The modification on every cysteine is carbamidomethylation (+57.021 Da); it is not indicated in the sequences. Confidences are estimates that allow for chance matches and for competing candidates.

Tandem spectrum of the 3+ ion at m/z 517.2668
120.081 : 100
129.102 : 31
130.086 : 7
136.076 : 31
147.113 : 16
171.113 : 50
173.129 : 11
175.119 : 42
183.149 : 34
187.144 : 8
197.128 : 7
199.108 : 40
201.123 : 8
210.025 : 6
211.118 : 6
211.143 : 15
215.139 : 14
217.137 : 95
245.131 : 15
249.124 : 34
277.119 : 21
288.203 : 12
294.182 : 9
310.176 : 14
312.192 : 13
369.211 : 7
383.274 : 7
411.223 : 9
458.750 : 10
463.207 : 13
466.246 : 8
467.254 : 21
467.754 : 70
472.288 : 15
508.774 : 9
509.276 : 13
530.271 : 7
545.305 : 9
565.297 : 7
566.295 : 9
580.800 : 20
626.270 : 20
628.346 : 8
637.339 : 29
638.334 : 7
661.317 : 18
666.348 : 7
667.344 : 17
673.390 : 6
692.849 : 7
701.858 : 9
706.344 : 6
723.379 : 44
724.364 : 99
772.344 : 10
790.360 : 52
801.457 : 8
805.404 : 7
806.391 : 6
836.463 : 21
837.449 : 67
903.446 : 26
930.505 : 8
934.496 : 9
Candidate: FELTEEQKQEIR
Certainty: confident
Other candidates: none in contention
Monoisotopic mass: 1548.7784 Da
Precursor mass error: +0.1 ppm
Explained intensity: 23%
Bond coverage: 10 of 11
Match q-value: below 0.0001
Source protein: Centrin (Centrin, D8LDH9)
Residues: 15-26
Measured neutral mass: 1548.779 Da
Interpreted peaks:
| m/z | ion |
|---|---|
| 175.119 | y1 |
| 288.203 | y2 |
| 545.305 | y4 |
| 673.390 | y5 |
| 801.457 | y6 |
| 930.505 | y7 |
| 530.271 | y8++ |
| 580.800 | y9++ |
| 637.339 | y10++ |
| 701.858 | y11++ |
| 277.119 | b2 |
| 628.346 | y10-H2O++ |
| 692.849 | y11-H2O++ |
| 249.124 | a2 |
| 120.081 | immonium F |
Probably mixed in: MLESYTYK (2+), giving y1 147.113, b2 245.131, y2 310.176, y3 411.223, y5 661.317, y6 790.360, y7 903.446

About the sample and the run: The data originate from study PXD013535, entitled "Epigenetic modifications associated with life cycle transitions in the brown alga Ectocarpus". The sample under study is from Ectocarpus siliculosus. Conditions of this sample: strain: Ec32; material: histones from isolated nuclei; extract: acid-extracted histones, SDS-PAGE gel band, protease digest. Cleaved with trypsin. Setup: Q Exactive HF-X, HCD.